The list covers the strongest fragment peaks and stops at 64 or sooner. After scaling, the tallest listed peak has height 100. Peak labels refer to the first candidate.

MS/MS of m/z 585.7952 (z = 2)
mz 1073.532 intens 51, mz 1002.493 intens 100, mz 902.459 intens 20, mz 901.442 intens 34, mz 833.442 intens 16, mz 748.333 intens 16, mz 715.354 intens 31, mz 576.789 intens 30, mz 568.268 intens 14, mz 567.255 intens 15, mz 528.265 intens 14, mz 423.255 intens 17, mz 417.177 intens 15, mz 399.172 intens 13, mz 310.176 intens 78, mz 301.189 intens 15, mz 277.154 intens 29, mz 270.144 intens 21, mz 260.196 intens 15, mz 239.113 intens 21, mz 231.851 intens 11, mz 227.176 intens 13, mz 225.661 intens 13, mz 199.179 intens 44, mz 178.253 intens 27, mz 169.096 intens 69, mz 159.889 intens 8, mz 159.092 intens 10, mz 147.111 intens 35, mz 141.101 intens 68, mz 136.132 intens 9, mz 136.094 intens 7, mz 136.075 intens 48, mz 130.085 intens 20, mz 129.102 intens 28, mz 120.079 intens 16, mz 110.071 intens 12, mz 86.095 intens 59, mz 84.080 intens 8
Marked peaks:
y7 1002.493
y2 310.176
b2 169.096
a2 141.101
immonium L/I 86.095
y8 1073.532
immonium Y 136.075
y1 147.111
y6 901.442
y5 715.354
p-H2O^2+ 576.789
int. YL 277.154
y1-H2O 129.102
b3 270.144
y1-NH3 130.085
y3 423.255
b6 748.333
int. TWE 417.177
b5-H2O 567.255
y8-H2O^2+ 528.265
immonium W 159.092
immonium K-NH3 84.080
ID: PATWEYLYK
Estimated confidence: very strong
Mods: none
Monoisotopic mass: 1169.5757 Da
Measured neutral mass: 1169.576 Da
Cleavage: one end was not made by the enzyme
Order not fixed by the main ion series: E5-Y6

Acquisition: Experimental condition: organism: Saccharomyces cerevisiae. The protease used was trypsin. Precursor fragmentation: HCD.